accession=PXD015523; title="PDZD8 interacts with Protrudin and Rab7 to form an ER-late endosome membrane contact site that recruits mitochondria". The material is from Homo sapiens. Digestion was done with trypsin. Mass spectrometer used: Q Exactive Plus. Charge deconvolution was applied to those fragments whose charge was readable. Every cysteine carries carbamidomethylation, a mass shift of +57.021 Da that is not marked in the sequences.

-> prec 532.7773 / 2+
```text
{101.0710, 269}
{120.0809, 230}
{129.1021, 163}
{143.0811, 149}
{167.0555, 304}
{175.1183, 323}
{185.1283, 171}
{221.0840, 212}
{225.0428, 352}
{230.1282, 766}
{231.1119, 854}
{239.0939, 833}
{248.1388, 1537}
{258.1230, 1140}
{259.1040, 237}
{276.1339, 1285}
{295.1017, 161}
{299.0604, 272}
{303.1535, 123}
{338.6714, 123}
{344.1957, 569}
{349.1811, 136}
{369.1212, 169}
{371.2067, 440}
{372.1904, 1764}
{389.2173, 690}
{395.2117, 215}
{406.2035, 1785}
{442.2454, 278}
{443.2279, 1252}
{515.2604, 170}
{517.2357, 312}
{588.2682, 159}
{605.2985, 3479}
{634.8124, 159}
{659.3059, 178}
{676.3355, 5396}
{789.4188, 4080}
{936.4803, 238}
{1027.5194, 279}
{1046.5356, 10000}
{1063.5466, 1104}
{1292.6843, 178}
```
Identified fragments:
101.0710	a1
120.0809	imm. F
143.0811	int(AA)
175.1183	y1
185.1283	int(IA)
248.1388	a2
258.1230	b2-H2O
259.1040	b2-NH3
276.1339	b2
303.1535	y6^2
338.6714	y7^2
349.1811	y3
371.2067	b3-H2O
372.1904	b3-NH3
389.2173	b3
395.2117	y8^2
406.2035	y4
442.2454	b4-H2O
443.2279	b4-NH3
517.2357	y5-NH3
588.2682	y6-NH3
605.2985	y6
659.3059	y7-NH3
676.3355	y7
789.4188	y8
936.4803	y9
Proposed peptides:
1. QFIAAQGSSR: 99%
Mods: none
Theoretical neutral mass: 1063.5411 Da
Share of listed intensity explained: 61%
Bond coverage: 7 of 9
From protein: Bifunctional glutamate/proline--tRNA ligase (EPRS1, P07814)
Observed mass: 1063.540 Da